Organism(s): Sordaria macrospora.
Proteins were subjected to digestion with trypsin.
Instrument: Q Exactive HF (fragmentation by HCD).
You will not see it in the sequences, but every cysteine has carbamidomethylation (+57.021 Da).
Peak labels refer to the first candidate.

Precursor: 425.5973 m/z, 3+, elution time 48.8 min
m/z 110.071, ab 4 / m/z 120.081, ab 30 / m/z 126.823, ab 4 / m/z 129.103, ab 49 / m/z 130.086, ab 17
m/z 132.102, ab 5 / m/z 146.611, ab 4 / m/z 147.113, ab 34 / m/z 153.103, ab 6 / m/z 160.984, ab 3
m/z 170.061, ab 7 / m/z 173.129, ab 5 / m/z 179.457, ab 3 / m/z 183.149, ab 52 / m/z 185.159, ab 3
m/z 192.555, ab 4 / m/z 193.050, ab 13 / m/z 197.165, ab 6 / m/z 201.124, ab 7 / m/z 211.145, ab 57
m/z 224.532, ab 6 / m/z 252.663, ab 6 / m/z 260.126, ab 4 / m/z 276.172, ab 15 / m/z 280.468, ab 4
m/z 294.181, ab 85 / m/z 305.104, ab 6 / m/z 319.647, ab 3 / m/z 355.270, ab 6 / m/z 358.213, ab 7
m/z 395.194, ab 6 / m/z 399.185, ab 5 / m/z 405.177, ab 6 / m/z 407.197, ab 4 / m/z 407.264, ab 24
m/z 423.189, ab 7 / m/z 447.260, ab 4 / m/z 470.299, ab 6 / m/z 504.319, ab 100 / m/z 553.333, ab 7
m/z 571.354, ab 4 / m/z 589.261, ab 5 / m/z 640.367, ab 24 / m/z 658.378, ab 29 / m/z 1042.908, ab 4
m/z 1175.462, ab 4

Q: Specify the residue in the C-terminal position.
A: Lysine (K)

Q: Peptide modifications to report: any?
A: No reportable modification.

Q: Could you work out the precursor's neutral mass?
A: The calculation (m/z − 1.00728) × 3 returns 1273.770 Da.

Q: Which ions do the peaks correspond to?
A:
  147.113 y1+
  294.181 y2+
  407.264 y3+
  504.319 y4+
  252.663 y4++
  355.270 b3+
  470.299 b4+
  571.354 b5+
  658.378 b6+
  129.103 y1-H2O+
  130.086 y1-NH3+
  276.172 y2-H2O+
  553.333 b5-H2O+
  640.367 b6-H2O+
  173.129 int SI-CO
  183.149 int IP-CO
  201.124 int SI
  211.145 int IP
  358.213 int PLF
  120.081 immonium F

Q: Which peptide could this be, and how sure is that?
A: {"KLLDTSIPLFK": "99%"}